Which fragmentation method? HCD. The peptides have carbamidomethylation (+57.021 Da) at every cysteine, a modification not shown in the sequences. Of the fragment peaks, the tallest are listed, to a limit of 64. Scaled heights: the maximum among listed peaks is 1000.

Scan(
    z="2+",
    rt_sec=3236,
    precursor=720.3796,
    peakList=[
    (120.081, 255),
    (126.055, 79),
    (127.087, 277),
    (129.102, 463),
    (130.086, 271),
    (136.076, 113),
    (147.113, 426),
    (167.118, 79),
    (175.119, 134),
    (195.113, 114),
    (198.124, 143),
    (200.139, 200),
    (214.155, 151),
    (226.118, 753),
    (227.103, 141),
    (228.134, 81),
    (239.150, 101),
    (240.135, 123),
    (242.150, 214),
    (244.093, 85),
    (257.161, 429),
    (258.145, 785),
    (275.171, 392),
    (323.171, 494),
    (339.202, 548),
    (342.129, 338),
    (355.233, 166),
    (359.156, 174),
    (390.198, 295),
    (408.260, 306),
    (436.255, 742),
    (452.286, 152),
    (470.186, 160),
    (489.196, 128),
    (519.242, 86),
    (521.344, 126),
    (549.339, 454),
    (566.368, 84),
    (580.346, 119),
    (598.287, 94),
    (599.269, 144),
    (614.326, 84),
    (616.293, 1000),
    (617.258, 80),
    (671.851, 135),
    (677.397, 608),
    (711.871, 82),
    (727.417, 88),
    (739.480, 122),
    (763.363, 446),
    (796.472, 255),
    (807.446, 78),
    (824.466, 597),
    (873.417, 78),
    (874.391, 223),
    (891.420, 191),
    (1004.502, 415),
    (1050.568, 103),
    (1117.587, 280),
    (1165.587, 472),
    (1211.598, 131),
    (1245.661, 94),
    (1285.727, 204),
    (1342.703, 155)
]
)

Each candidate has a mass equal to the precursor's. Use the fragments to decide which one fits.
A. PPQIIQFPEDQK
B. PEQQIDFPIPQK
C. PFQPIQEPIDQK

Option A.

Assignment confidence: confident, 99%
Annotated peaks: 147.113 [y1]; 275.171 [y2]; 390.198 [y3]; 519.242 [y4]; 616.293 [y5]; 763.363 [y6]; 891.420 [y7]; 1004.502 [y8]; 1117.587 [y9]; 1342.703 [y11]; 671.851 [y11^2]; 195.113 [b2]; 323.171 [b3]; 436.255 [b4]; 549.339 [b5]; 677.397 [b6]; 824.466 [b7]; 1050.568 [b9]; 1165.587 [b10]; 129.102 [y1-18]; 130.086 [y1-17]; 257.161 [y2-18]; 258.145 [y2-17]; 598.287 [y5-18]; 599.269 [y5-17]; 873.417 [y7-18]; 874.391 [y7-17]; 614.326 [y10-18^2]; 807.446 [b7-17]; 167.118 [a2]; 408.260 [a4]; 521.344 [a5]; 796.472 [a7]; 711.871 [p-17^2]; 198.124 [int. PQ-28]; 214.155 [int. QI-28]; 226.118 [int. PQ]; 227.103 [int. PE]; 242.150 [int. QI]; 244.093 [int. DQ]; 339.202 [int. PQI]; 342.129 [int. PED]; 355.233 [int. QII]; 452.286 [int. PQII]; 470.186 [int. PEDQ]; 489.196 [int. FPED]; 580.346 [int. PQIIQ]; 727.417 [int. PQIIQF]; 120.081 [imm(F)]